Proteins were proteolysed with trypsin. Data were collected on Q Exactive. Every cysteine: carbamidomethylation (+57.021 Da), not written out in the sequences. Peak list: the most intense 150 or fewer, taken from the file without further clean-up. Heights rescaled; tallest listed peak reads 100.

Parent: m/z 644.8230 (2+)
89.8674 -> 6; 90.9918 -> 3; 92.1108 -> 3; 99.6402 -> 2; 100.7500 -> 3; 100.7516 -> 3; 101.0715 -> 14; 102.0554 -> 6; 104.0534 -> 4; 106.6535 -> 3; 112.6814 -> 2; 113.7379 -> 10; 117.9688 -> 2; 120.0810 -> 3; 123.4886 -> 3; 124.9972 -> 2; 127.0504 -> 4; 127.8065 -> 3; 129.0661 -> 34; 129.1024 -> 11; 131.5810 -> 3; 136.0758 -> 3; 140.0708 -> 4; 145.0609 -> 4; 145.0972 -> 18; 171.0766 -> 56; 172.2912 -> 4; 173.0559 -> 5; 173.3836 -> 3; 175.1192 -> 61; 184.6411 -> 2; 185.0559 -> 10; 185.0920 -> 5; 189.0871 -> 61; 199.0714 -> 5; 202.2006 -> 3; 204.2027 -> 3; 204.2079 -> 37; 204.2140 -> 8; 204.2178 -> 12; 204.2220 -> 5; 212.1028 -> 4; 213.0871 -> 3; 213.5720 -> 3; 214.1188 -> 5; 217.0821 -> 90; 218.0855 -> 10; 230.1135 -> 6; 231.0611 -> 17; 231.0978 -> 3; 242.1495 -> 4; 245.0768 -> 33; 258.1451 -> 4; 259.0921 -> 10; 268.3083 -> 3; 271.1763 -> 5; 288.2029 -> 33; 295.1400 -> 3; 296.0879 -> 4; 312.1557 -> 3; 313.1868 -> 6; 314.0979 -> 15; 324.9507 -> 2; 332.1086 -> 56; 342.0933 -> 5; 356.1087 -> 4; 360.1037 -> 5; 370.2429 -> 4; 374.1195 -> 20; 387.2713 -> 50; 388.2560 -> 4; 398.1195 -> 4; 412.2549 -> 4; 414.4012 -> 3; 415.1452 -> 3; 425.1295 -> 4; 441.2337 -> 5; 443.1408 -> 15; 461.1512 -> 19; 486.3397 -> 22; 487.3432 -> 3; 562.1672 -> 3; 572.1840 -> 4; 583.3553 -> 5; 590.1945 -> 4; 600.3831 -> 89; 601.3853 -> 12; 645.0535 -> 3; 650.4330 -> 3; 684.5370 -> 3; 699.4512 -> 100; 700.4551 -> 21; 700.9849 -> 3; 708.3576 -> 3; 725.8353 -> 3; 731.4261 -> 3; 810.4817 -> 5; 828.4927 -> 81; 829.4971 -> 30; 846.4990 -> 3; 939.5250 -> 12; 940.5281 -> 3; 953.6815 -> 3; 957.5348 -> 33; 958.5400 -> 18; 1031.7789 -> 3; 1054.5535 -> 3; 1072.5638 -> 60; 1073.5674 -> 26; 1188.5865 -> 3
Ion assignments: 175.1192: y1 +R, 288.2029: y2 +I, 387.2713: y3 +V, 486.3397: y4 +V, 600.3831: y5 +N, 699.4512: y6 +V, 828.4927: y7 +E, 957.5348: y8 +E, 1072.5638: y9 +D, 217.0821: b2 +TD, 332.1086: b3 +D, 461.1512: b4 +E, 590.1945: b5 +E, 271.1763: y2-NH3, 370.2429: y3-NH3, 583.3553: y5-NH3, 810.4817: y7-H2O, 939.5250: y8-H2O, 1054.5535: y9-H2O, 199.0714: b2-H2O, 314.0979: b3-H2O, 443.1408: b4-H2O, 572.1840: b5-H2O, 189.0871: a2, 214.1188: int VN, 231.0611: int DD, 231.0978: int EE-CO, 245.0768: int DE, 259.0921: int EE, 313.1868: int VNV, 342.0933: int DDE-H2O, 356.1087: int DEE-H2O, 360.1037: int DDE, 374.1195: int DEE, 412.2549: int VNVV, 102.0554: Imm-E, 218.0855: b2 M+1, 487.3432: y4 M+1, 601.3853: y5 M+1, 700.4551: y6 M+1, 829.4971: y7 M+1, 940.5281: y8-H2O M+1, 958.5400: y8 M+1, 1073.5674: y9 M+1
Call: TDDEEVNVVIR [0.99]
Elemental formula: C53H89N15O22
Calculated mass: 1287.6307 Da
Cleavages seen: 9 of 10
Precursor neutral mass: 1287.631 Da
Stretches of unproven order: T1-D2